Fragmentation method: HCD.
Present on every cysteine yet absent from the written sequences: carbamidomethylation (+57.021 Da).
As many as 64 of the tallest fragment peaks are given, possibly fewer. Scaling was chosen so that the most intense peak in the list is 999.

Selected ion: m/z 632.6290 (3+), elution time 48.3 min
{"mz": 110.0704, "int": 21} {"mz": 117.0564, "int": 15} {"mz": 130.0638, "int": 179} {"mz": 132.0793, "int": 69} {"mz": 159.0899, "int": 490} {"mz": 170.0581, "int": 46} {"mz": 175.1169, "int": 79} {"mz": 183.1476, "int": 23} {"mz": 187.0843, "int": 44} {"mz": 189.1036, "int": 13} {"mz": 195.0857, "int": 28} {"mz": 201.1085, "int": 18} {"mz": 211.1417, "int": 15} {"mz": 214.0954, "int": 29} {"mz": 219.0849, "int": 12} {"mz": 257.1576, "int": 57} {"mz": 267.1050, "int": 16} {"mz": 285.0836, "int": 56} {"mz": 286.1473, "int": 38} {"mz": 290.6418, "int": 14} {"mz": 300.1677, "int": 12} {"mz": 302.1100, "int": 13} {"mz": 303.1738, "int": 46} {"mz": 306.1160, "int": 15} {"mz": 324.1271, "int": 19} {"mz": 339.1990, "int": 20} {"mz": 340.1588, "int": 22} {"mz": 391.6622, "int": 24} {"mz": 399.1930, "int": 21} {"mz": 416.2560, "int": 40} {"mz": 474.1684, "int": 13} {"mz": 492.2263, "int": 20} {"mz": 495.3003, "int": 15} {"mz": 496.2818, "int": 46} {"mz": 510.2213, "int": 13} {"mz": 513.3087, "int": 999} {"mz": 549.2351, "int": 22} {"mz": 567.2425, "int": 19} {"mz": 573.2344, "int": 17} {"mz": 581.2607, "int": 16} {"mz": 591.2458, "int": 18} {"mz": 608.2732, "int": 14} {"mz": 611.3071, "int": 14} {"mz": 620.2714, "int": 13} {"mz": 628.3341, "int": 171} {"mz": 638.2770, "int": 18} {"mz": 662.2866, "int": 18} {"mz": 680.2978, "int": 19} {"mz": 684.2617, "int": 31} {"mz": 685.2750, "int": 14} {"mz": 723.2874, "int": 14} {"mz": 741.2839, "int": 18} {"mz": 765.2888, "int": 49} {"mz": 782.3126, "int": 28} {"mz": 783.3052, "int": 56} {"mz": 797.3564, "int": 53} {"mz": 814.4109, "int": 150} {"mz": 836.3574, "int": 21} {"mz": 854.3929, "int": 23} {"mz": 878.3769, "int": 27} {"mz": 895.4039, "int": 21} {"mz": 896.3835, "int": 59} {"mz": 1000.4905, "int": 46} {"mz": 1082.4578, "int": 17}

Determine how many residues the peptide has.
Its length is 15 residues.

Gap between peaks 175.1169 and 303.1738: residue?
The gap amounts to 128.0569; the matching residue is glutamine (Q) at residue mass 128.0586.

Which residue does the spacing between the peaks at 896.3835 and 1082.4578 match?
The match is tryptophan (W): gap 186.0743, residue mass 186.0793.

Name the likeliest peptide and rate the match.
(+42.01)-HEGSVACLWWDPIQR - very high

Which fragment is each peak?
175.1169 [y1]; 303.1738 [y2]; 416.2560 [y3]; 513.3087 [y4]; 257.1576 [y4(2+)]; 628.3341 [y5]; 814.4109 [y6]; 1000.4905 [y7]; 783.3052 [b7]; 896.3835 [b8]; 1082.4578 [b9]; 797.3564 [b13(2+)]; 286.1473 [y2-NH3]; 495.3003 [y4-H2O]; 496.2818 [y4-NH3]; 611.3071 [y5-NH3]; 399.1930 [y6-NH3(2+)]; 765.2888 [b7-H2O]; 878.3769 [b8-H2O]; 183.1476 [int. PI-CO]; 211.1417 [int. PI]; 300.1677 [int. LW]; 302.1100 [int. WD]; 339.1990 [int. PIQ]; 110.0704 [Imm-H]; 159.0899 [Imm-W]

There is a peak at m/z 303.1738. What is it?
The peak at m/z 303.1738 is assigned to y2, which represents the last 2 residues (QR), charge 1+.

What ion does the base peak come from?
Identity of m/z 513.3087: y4 - the last 4 residues (PIQR), charge 1+.